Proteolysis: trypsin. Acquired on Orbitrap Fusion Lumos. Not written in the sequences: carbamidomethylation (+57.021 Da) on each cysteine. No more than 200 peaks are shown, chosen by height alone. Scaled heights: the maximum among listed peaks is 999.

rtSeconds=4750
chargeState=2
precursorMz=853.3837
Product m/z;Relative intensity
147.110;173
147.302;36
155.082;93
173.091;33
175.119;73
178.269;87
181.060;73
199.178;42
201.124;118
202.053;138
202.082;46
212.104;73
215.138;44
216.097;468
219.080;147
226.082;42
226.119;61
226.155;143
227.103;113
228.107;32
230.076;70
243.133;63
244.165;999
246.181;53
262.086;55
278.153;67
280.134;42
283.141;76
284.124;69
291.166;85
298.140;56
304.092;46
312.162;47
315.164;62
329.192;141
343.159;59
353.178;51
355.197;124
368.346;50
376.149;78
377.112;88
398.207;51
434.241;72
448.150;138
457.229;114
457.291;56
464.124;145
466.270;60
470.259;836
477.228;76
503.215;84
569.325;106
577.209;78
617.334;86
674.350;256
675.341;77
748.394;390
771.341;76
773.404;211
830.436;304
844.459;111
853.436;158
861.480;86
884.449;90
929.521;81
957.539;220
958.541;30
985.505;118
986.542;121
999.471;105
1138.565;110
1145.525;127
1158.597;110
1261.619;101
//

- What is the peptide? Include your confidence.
  AM(+15.99)NDLCGMDLVPEPK
Match confidence: near certain, 99%

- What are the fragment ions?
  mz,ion
147.11,y1
155.08,b2-CH4SO
219.08,b2
226.16,y2-H2O
244.17,y2
343.16,NDL internal
355.20,y3-H2O
377.11,M(+15.99)ND internal
448.15,b4
464.12,CGMD internal
470.26,y4
569.33,y5
985.51,y9
1145.53,y10

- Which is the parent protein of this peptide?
  Cytochrome c oxidase subunit 5A, mitochondrial (g.8202, A0A1B6EWA9, Cuerna arida), residues 64 to 78.